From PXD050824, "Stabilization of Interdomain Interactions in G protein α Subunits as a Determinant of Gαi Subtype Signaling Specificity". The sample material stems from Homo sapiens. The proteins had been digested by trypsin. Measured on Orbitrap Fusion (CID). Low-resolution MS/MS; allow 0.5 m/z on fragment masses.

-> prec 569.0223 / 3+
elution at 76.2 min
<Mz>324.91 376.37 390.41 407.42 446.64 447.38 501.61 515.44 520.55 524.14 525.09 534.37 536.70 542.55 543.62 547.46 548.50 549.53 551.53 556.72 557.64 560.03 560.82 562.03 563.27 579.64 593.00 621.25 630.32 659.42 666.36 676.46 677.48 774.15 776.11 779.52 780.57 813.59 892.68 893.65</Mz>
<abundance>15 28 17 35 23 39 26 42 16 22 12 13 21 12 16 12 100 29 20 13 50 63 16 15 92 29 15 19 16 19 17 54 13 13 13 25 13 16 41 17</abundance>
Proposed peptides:
1. (+229.16)-VVHTILHQTAK(+229.16) - high
Modifications: a TMT 6/10/11-plex tag on the N-terminus and a TMT 6/10/11-plex tag on K11
Chemical formula: C72[13C]8H135N19[15N]2O19
Mass error: -0.1 ppm
Bonds covered: 7 of 10
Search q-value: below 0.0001
Protein: Deubiquitinating protein VCPIP1 (VCPIP1, Q96JH7)
Location: 647-657
Residues whose order the peaks leave open: V1-T4
Fragment annotation: 376.37 (y1), 390.41 (b5 2+), 407.42 (y5 2+), 447.38 (y2), 515.44 (b7 2+), 520.55 (y7 2+), 547.46 (b3-H2O), 548.50 (y3), 549.53 (y3 iso1), 563.27 (precursor-H2O 3+), 579.64 (b8 2+), 659.42 (y4-NH3), 676.46 (y4), 677.48 (y4 iso1), 779.52 (b5), 780.57 (b5 iso1), 813.59 (y5), 892.68 (b6), 893.65 (b6 iso1)